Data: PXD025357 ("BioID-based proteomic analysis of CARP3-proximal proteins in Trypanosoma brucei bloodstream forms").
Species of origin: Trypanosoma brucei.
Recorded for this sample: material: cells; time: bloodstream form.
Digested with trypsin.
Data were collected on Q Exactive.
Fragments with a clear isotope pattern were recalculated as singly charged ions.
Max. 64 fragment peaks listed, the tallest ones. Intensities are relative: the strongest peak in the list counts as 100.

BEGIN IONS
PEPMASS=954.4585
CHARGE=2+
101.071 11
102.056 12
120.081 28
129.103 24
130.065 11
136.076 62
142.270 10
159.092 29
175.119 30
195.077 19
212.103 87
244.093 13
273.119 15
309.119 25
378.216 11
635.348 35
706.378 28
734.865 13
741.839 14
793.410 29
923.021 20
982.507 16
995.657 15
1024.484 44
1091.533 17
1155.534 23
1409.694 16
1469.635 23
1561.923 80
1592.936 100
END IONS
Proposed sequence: NPNISNLMC(cam)AFQTEIR
Confidence: fairly confident, 90%
PTMs: carbamidomethylation on C9
Formula: C80H130N24O26S2
Monoisotopic mass: 1906.9030 Da
Backbone bonds with an ion: 5 of 15
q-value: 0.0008
Protein match: 6-phosphogluconate dehydrogenase, decarboxylating (GND, P31072)
Location: 390-405
Species: Trypanosoma brucei
Observed mass: 1906.902 Da
Residues whose order the peaks leave open: N1-P2, N3-L7, C9-A10, F11-I15
Annotation: 101.071 -> imm. Q; 102.056 -> imm. E; 120.081 -> imm. F; 175.119 -> y1; 195.077 -> b2-NH3; 212.103 -> b2; 309.119 -> b3-NH3; 793.410 -> y6; 1024.484 -> y8; 1155.534 -> y9